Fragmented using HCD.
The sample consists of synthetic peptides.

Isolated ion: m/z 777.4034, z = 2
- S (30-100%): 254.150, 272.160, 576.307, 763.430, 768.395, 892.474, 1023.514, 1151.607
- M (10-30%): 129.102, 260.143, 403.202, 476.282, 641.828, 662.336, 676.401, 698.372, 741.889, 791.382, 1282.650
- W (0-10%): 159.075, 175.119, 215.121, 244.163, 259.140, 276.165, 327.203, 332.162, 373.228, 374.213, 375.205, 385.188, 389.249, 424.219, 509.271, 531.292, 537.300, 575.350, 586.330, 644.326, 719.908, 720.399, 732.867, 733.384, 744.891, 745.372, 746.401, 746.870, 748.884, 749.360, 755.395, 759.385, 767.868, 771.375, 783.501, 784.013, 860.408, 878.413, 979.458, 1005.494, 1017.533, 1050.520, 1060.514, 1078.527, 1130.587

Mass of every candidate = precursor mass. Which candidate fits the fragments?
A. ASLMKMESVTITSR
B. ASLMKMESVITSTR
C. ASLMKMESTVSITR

Candidate C. Compare the matched b and y ions: 20 for A, 19 for B and 24 for C.

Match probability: 99%
Peaks accounted for: b2 (159.075); y1 (175.119); a3 (244.163); b3-H2O (254.150); y2-NH3 (259.140); internal MK (260.143); b3 (272.160); y2 (276.165); internal SLM (332.162); internal LMK (373.228); a4 (375.205); b4-H2O (385.188); y3 (389.249); b4 (403.202); y4 (476.282); b5 (531.292); y5 (575.350); y10^2 (576.307); y11^2 (641.828); b6-H2O (644.326); b6 (662.336); y6 (676.401); y12^2 (698.372); y13^2 (741.889); y7-NH3 (746.401); y7 (763.430); p-H2O^2 (768.395); b7 (791.382); b8-H2O (860.408); b8 (878.413); y8 (892.474); b9 (979.458); y9-H2O (1005.494); y9 (1023.514); b10-H2O (1060.514); b10 (1078.527); y10 (1151.607); y11 (1282.650)